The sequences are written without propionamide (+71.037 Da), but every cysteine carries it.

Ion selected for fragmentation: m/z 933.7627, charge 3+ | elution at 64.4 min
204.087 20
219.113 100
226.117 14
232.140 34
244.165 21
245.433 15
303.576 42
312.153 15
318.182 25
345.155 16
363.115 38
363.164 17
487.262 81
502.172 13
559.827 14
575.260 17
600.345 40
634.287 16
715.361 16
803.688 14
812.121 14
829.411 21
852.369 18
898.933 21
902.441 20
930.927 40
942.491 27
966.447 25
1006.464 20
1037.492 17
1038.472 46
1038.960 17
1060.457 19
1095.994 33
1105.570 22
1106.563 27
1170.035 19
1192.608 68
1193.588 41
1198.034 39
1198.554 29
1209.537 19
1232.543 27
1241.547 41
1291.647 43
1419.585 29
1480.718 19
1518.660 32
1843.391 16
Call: AFVSGFDGSAGTAIVTEEHAAM[Oxidation]WTDGR
Certainty: very high, 99%
Elemental formula: C121H179N33O42S | Monoisotopic mass: 2798.2606 Da | Share of listed intensity explained: 40% | Bond coverage: 13 of 26 | Source protein: Xaa-Pro aminopeptidase 1 (XPNPEP1, Q1JPJ2) | Order not shown by the fragments: A1-F2, G5-F6, G8-S9, G11-I14, T16-E18, H19-A20, A21-M22, W23-D25, G26-R27
Fragment matches:
232.14  y(2)+
634.29  y(5)+
852.37  y(7)+
1060.46  y(9)+
1419.59  y(12)+
1518.66  y(13)+
930.93  y(17)++
966.45  y(18)++
1038.47  y(20)++
1095.99  y(21)++
1198.03  y(23)++
1241.55  y(24)++
219.11  b(2)+
318.18  b(3)+
898.93  y(17)-CH4SO++
1232.54  y(24)-H2O++

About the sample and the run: The sample was taken from Bos taurus. Proteolytic enzyme: trypsin. The measurements were made on Q Exactive HF.